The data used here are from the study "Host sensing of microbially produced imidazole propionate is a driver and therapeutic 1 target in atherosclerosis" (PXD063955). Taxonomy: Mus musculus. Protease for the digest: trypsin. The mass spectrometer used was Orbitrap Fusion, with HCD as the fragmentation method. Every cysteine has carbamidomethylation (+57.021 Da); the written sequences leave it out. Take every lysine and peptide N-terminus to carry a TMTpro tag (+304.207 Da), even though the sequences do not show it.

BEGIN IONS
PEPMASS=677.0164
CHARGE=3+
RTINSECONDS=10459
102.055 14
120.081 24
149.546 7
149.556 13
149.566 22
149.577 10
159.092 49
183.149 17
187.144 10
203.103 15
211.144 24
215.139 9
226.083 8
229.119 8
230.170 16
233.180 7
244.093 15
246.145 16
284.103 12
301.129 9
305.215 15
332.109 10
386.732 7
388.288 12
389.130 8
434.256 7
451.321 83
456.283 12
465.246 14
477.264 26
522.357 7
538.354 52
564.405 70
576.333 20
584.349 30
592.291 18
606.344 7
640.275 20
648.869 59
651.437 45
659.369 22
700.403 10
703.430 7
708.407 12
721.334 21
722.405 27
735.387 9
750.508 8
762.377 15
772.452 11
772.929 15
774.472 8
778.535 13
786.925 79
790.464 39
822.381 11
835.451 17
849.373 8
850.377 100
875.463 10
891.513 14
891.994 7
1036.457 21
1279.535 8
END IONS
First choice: GDDEEWNEVLSK
Confidence: near certain, 99%
Molecular formula: C76[13C]14H139N17[15N]4O31
Mass error: -1.1 ppm
Matched intensity: 36%
Bonds covered: 9 of 11
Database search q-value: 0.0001
From protein: RNA cytidine acetyltransferase (Nat10, Q8K224)
Location: 967-978
Order taken from the database: G1-D2, N7-E8
Ion assignments: 850.377 (b5), 451.321 (y1), 538.354 (y2), 159.092 (imm. W), 651.437 (y3), 477.264 (b2), 721.334 (b4), 1036.457 (b6), 592.291 (b3), 305.215 (whole tag), 102.055 (imm. E), 822.381 (a5), 1279.535 (b8), 750.508 (y4)